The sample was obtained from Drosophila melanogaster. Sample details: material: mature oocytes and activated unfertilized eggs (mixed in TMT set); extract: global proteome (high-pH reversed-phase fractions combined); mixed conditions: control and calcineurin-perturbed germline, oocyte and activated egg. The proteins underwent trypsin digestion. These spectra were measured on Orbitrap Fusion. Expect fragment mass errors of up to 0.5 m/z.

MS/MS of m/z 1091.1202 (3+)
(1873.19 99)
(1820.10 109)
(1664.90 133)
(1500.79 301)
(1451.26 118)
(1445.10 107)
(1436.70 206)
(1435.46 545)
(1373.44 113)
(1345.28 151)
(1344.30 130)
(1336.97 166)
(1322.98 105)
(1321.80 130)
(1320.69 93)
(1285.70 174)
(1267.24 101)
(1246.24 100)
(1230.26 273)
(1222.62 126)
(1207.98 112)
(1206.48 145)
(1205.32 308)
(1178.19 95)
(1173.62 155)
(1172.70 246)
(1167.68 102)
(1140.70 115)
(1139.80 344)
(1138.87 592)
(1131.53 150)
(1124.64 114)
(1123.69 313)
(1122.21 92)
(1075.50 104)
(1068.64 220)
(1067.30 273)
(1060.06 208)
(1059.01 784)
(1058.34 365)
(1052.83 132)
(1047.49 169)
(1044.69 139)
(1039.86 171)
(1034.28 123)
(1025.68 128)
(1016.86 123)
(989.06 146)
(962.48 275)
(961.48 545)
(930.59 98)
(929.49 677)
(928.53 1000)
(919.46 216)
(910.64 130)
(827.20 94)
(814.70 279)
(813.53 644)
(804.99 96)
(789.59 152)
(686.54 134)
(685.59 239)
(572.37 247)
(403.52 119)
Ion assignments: b(6) (928.53), b(6) isotope (929.49), b(5) (813.53), b(8) (1138.87), y(8) (961.48), y(12) or b(23)++ (1435.46), precursor-H3PO4+++ (1058.34), b(8) isotope (1139.80), y(20)-H3PO4++ or y(19)++ (1123.69), y(10) (1205.32), b(5) isotope (814.70), y(8) isotope (962.48), y(18)++ (1067.30), y(21)++ (1230.26), b(3) (572.37), y(20)++ (1172.70), b(4) (685.59), y(6) (789.59), y(10) isotope (1206.48), b(4) isotope (686.54), b(12) (1664.90), b(22)-H3PO4++ (1321.80), b(7) (1025.68), b(16)++ (1034.28), y(3) (403.52), y(11) (1320.69)
Plausible peptides:
  [TMT6plex]-NVEIQDPIS[Phospho]EDDGDDDDEGDQEEEVR: highly likely
Error: +10.4 ppm | Matched intensity: 59% | Bonds covered: 12 of 25 | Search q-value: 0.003